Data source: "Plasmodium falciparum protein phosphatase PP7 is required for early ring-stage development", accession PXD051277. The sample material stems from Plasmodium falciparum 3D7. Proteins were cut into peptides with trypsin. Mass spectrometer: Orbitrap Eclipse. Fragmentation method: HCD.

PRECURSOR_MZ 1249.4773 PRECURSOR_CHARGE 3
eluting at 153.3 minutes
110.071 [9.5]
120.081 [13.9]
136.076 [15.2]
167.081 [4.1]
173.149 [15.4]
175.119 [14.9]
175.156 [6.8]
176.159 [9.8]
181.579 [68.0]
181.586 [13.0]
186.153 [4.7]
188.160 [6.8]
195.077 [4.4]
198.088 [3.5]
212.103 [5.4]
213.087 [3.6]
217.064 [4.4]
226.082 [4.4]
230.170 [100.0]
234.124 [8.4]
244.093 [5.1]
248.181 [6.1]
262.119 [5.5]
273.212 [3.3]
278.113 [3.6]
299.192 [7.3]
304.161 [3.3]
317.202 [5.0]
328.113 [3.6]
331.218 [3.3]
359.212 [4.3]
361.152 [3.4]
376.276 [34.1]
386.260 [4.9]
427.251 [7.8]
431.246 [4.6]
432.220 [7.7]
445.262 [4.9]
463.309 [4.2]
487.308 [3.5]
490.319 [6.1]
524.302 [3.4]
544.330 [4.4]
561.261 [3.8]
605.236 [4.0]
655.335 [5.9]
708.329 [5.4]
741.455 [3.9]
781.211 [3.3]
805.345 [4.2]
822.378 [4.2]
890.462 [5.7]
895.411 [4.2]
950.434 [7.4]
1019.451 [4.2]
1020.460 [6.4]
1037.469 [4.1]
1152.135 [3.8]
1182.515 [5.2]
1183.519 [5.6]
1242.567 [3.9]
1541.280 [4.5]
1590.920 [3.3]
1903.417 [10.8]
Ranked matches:
1. (tmt)-SQNNAS(ph)GENFSQM(ox)NFY(ph)NQYS(ph)GANFEQER - very weak, 25%
2. (tmt)-SQNNAS(ph)GENFS(ph)QM(ox)NFYNQYS(ph)GANFEQER - very weak, 20%
3. (tmt)-S(ph)QNNASGENFSQM(ox)NFY(ph)NQYS(ph)GANFEQER - very weak, 5%
4. (tmt)-S(ph)QNNAS(ph)GENFSQM(ox)NFYNQYS(ph)GANFEQER - very weak, 5%
Localization is not certain.
Identified fragments (first sequence): 175.119 [y1+ +R], 304.161 [y2+ +E], 432.220 [y3+ +Q], 561.261 [y4+ +E], 708.329 [y5+ +F], 822.378 [y6+ +N], 950.434 [y8+ +GA], 317.202 [b1+ +(tmt)-S], 445.262 [b2+ +Q], 805.345 [y6-NH3+], 1019.451 [y9-H3PO4+], 1182.515 [y10-H3PO4+], 427.251 [b2-H2O+], 655.335 [b4-H2O+], 120.081 [immonium F], 136.076 [immonium Y], 230.170 [whole tag], 1183.519 [y10-H3PO4+ iso1]